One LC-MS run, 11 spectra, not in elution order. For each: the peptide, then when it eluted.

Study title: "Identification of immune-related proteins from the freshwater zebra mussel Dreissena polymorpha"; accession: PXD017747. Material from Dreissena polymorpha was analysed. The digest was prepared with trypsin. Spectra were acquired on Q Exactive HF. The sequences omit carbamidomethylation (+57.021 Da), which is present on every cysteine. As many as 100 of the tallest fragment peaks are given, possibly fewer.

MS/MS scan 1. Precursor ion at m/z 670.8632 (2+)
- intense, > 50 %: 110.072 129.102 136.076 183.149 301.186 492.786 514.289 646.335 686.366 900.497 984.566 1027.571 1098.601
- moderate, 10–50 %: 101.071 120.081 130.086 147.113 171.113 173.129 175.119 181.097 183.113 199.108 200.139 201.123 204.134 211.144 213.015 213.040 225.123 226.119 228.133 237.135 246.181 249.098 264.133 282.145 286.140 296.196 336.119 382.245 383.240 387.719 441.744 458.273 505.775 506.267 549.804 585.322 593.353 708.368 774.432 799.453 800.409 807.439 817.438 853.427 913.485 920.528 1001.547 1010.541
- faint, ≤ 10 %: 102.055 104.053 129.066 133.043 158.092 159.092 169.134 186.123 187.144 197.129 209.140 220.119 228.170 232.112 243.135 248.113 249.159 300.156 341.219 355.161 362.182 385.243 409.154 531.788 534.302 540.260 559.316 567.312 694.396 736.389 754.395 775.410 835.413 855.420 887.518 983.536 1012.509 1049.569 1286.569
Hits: {"[+42.0106]-SLPTTITAMHVK": "almost certain, 99%"}
Identified fragments:
- a1, 102.055
- imm(M), 104.053
- imm(H), 110.072
- y1-18, 129.102
- y1-17, 130.086
- y1, 147.113
- b2-18, 225.123
- y2-18, 228.170
- b2, 243.135
- y2, 246.181
- internal PTT-18, 282.145
- internal PTT, 300.156
- y3, 383.240
- y8-18(2+), 441.744
- internal PTTIT, 514.289
- y10(2+), 549.804
- y5, 585.322
- y6, 686.366
- y7, 799.453
- y8, 900.497
- y9-18, 983.536
- y9, 1001.547
- y10, 1098.601
Elution time: 67.8 minutes

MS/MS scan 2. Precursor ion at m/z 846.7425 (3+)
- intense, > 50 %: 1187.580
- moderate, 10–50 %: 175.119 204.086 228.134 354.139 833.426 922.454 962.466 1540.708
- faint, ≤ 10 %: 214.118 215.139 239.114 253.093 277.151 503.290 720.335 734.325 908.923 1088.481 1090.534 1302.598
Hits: {"LGGM[+15.9949]SFLYITHDPQEGCITLNR": "almost certain, 99%"}
Identified fragments:
- y1, 175.119
- internal IT, 215.139
- b3, 228.134
- internal TH, 239.114
- internal HD, 253.093
- internal LY, 277.151
- internal THD, 354.139
- y4, 503.290
- y12(2+), 720.335
- y7, 833.426
- y15(2+), 908.923
- y8, 962.466
- y9, 1090.534
- y10, 1187.580
- y11, 1302.598
- y13, 1540.708
Elution time: 71.0 minutes

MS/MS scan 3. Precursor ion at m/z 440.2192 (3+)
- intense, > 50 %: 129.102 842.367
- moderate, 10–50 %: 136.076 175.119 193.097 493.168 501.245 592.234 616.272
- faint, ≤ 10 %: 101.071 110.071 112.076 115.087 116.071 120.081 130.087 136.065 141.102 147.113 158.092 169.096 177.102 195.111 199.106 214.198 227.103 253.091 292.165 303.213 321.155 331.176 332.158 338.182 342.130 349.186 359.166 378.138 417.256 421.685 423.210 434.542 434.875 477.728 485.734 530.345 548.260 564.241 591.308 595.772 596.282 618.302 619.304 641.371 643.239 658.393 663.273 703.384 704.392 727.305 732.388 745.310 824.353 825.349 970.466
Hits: {"KGYKPEDYYR": "almost certain, 99%"}
Identified fragments:
- imm(Y), 136.076
- y1-17, 158.092
- b2-17, 169.096
- y1, 175.119
- internal PE-28, 199.106
- internal PE, 227.103
- internal YK, 292.165
- y2-17, 321.155
- b3-18, 331.176
- b3-17, 332.158
- y2, 338.182
- internal PED, 342.130
- b3, 349.186
- y6(2+), 421.685
- prec-17(3+), 434.542
- prec-17(3+) iso1, 434.875
- y7(2+), 485.734
- y3, 501.245
- y9(2+), 595.772
- y4, 616.272
- y5-18, 727.305
- y5, 745.310
- y6-18, 824.353
- y6-18 iso1, 825.349
- y6, 842.367
- y7, 970.466
Elution time: 25.0 minutes

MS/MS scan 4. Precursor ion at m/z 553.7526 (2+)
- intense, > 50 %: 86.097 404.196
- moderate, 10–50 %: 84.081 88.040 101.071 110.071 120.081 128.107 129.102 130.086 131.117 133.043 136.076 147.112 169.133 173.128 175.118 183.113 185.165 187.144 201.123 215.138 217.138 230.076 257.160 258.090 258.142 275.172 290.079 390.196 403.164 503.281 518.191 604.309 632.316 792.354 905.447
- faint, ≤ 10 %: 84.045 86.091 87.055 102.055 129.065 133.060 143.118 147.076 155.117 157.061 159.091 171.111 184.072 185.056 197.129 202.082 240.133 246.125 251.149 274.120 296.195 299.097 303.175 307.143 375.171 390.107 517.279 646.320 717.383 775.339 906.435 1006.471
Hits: {"NDCISLPCK": "almost certain, 99%"}
Identified fragments:
- imm(K-17), 84.081
- imm(L/I), 86.097
- a1, 87.055
- imm(D), 88.040
- y1-18, 129.102
- y1-17, 130.086
- imm(C(cam)), 133.043
- y1, 147.112
- a2, 202.082
- b2, 230.076
- y2, 307.143
- b3, 390.107
- y3, 404.196
- y4, 517.279
- y5, 604.309
Elution time: 42.1 minutes

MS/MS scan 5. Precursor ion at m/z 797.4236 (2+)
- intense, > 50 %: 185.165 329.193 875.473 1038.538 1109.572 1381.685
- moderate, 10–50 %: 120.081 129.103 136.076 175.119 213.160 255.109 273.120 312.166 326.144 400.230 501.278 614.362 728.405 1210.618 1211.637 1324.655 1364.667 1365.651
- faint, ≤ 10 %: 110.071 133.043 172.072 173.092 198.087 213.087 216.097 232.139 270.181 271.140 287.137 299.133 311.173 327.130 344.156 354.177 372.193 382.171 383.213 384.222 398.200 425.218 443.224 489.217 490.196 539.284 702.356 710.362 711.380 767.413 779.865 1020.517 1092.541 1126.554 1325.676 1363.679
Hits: {"IVGNTAYFNITAPGR": "almost certain, 99%"}
Identified fragments:
- imm(F), 120.081
- imm(Y), 136.076
- internal GN, 172.072
- internal TA, 173.092
- y1, 175.119
- a2, 185.165
- internal NT-18, 198.087
- b2, 213.160
- internal NT, 216.097
- y2, 232.139
- internal GNT-18, 255.109
- b3, 270.181
- internal VGN, 271.140
- internal GNT, 273.120
- internal NTA, 287.137
- y3-17, 312.166
- y3, 329.193
- internal GNTA, 344.156
- b4, 384.222
- y4, 400.230
- y5, 501.278
- b6-17, 539.284
- y6, 614.362
- y7-17, 711.380
- y7, 728.405
- y8, 875.473
- y9-18, 1020.517
- y9, 1038.538
- y10-17, 1092.541
- y10, 1109.572
- y11, 1210.618
- y12, 1324.655
- y13-18, 1363.679
- y13-17, 1364.667
- y13, 1381.685
Elution time: 66.8 minutes

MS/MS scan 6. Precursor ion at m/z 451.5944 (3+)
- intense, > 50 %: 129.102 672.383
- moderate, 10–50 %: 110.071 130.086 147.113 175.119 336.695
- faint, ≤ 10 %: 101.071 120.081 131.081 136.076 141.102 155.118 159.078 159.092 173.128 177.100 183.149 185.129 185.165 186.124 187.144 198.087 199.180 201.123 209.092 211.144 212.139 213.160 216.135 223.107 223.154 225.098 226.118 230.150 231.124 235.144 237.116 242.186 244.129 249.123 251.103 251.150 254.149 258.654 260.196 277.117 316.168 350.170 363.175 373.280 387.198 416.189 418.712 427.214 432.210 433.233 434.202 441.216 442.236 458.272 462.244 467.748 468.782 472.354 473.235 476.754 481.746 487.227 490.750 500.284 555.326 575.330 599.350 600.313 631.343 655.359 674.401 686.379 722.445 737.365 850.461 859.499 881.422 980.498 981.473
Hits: {"DKHLHSYVILK": "almost certain, 99%"}
Identified fragments:
- imm(H), 110.071
- y1-18, 129.102
- y1-17, 130.086
- imm(Y), 136.076
- y1, 147.113
- y3(2+), 187.144
- a2, 216.135
- b2-18, 226.118
- y2-18, 242.186
- b2, 244.129
- y2, 260.196
- b5(2+), 316.168
- internal SYV, 350.170
- b3-18, 363.175
- y3, 373.280
- b7-18(2+), 432.210
- b7(2+), 441.216
- y4, 472.354
- b8-18(2+), 481.746
- internal HSYV, 487.227
- b8(2+), 490.750
- y9(2+), 555.326
- y6, 722.445
- y7, 859.499
- b7, 881.422
- b8, 980.498
Elution time: 29.7 minutes

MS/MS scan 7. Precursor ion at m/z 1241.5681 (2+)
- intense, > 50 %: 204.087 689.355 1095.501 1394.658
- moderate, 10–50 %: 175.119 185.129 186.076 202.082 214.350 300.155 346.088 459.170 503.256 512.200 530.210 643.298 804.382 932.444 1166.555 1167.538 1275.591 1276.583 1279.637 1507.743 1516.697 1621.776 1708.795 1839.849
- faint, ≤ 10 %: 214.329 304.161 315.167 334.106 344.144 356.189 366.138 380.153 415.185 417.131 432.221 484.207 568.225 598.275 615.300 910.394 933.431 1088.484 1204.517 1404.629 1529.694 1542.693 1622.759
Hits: {"ALDDDIMSNLDLAYQDSVAQER": "highly likely, 90%"}
Identified fragments:
- y1, 175.119
- b2, 185.129
- internal SN, 202.082
- b3, 300.155
- y2, 304.161
- internal SNL, 315.167
- internal LDD, 344.144
- internal DDD, 346.088
- b4, 415.185
- y3, 432.221
- internal LDDD, 459.170
- y4, 503.256
- b5-18, 512.200
- b5, 530.210
- a6, 615.300
- b6, 643.298
- y6, 689.355
- y7, 804.382
- y8, 932.444
- b10, 1088.484
- y9, 1095.501
- y10, 1166.555
- y11, 1279.637
- y12, 1394.658
- y13, 1507.743
- y14, 1621.776
- y15, 1708.795
- y16, 1839.849
Elution time: 85.6 minutes

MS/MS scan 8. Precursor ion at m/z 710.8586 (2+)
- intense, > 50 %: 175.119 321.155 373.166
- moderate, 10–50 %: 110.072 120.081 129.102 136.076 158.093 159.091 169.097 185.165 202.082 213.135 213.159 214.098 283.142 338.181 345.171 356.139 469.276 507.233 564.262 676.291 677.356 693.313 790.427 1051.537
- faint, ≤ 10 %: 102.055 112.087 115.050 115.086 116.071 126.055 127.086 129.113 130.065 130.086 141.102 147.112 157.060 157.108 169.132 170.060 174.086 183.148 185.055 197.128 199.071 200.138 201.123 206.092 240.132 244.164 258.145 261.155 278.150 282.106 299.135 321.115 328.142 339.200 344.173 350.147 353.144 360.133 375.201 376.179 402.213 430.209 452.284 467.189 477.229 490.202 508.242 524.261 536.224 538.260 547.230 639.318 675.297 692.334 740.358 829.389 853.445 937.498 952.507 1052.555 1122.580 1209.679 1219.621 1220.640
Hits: {"SNPANFLLSTNDK": "almost certain, 99%"}
Identified fragments:
- imm(F), 120.081
- y1-18, 129.102
- y1-17, 130.086
- y1, 147.112
- a2, 174.086
- b2-17, 185.055
- b2, 202.082
- b3-17, 282.106
- b3, 299.135
- b4-17, 353.144
- y3, 376.179
- b5-17, 467.189
- y4, 477.229
- y5-17, 547.230
- y5, 564.262
- y7, 790.427
- y8, 937.498
- y9, 1051.537
- y10, 1122.580
- y11, 1219.621
Likely interfering peptide: LVGSIVLTTYNNK (2+), giving b2 213.159, y2 261.155, y3 375.201, y4 538.260, y6 740.358, y7 853.445, y8 952.507
Elution time: 62.7 minutes

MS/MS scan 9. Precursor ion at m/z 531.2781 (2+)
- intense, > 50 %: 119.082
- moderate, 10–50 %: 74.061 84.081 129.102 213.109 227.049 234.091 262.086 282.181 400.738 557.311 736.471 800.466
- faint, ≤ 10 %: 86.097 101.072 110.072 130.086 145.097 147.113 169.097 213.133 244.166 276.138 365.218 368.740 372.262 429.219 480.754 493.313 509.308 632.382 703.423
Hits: {"TCPALM[+15.9949]KPK": "almost certain, 99%"}
Identified fragments:
- a1, 74.061
- imm(K-17), 84.081
- imm(L/I), 86.097
- y1-18, 129.102
- y1-17, 130.086
- y1, 147.113
- a2, 234.091
- y2, 244.166
- b2, 262.086
- internal PAL, 282.181
- y7-64(2+), 368.740
- y3, 372.262
- y7(2+), 400.738
- internal PALM[+15.9949], 429.219
- y8(2+), 480.754
- internal PALM[+15.9949]K, 557.311
- y5, 632.382
- y6, 703.423
- y7-64, 736.471
- y7, 800.466
Elution time: 17.9 minutes

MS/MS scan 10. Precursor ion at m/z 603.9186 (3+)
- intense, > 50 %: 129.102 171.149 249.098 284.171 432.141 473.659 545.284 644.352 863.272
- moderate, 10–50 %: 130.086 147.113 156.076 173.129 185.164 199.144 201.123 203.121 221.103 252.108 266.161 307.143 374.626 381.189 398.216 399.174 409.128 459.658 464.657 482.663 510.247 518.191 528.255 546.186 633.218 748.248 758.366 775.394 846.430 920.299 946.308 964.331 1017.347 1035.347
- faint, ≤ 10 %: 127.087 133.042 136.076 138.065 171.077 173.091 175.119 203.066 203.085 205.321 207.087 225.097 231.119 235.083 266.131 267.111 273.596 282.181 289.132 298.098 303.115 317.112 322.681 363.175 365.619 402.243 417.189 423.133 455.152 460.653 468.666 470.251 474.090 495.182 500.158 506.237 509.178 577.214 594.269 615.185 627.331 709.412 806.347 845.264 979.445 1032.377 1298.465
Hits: {"[-17.0265]-QHCHSDDTAMVFNHK": "almost certain, 99%"}
Identified fragments:
- y1-18, 129.102
- y1-17, 130.086
- imm(C(cam)), 133.042
- y1, 147.113
- internal TA, 173.091
- internal SD, 203.066
- internal AM, 203.085
- internal HS-18, 207.087
- a2, 221.103
- internal HS, 225.097
- b2, 249.098
- internal NH, 252.108
- y2-18, 266.161
- b4(2+), 273.596
- y2, 284.171
- internal HC, 298.098
- b5(2+), 317.112
- y5(2+), 322.681
- b6-18(2+), 365.619
- b6(2+), 374.626
- y3-17, 381.189
- y3, 398.216
- internal FNH, 399.174
- b3, 409.128
- b7-18(2+), 423.133
- b7(2+), 432.141
- internal HSDD, 455.152
- b8-18(2+), 473.659
- b8(2+), 482.663
- internal CHSD, 500.158
- b9-18(2+), 509.178
- b9(2+), 518.191
- y4-17, 528.255
- y4, 545.284
- b4, 546.186
- y5-17, 627.331
- b5, 633.218
- y5, 644.352
- b6, 748.248
- y6-17, 758.366
- y6, 775.394
- b7-18, 845.264
- y7, 846.430
- b7, 863.272
- b8-18, 946.308
- b8, 964.331
- b9-18, 1017.347
- b9, 1035.347
Elution time: 29.8 minutes

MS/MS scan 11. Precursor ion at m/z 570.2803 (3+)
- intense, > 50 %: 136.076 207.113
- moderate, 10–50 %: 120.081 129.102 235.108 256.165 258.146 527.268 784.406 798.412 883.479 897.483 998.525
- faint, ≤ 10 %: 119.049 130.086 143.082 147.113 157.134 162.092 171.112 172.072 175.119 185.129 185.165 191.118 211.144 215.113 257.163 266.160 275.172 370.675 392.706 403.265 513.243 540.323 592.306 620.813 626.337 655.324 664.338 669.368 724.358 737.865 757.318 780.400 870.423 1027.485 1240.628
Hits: {"YAFSGGGATVEEHKQK": "almost certain, 99%"}
Identified fragments:
- imm(F), 120.081
- y1-18, 129.102
- y1-17, 130.086
- imm(Y), 136.076
- y1, 147.113
- internal GGG, 172.072
- a2, 207.113
- b2, 235.108
- y2-18, 257.163
- y2-17, 258.146
- internal HK, 266.160
- y2, 275.172
- y3, 403.265
- y4, 540.323
- y11(2+), 592.306
- y12(2+), 620.813
- y13-18(2+), 655.324
- y13(2+), 664.338
- y5, 669.368
- y14(2+), 737.865
- y6-18, 780.400
- y6, 798.412
- y7, 897.483
- y8, 998.525
- y12, 1240.628
Elution time: 25.6 minutes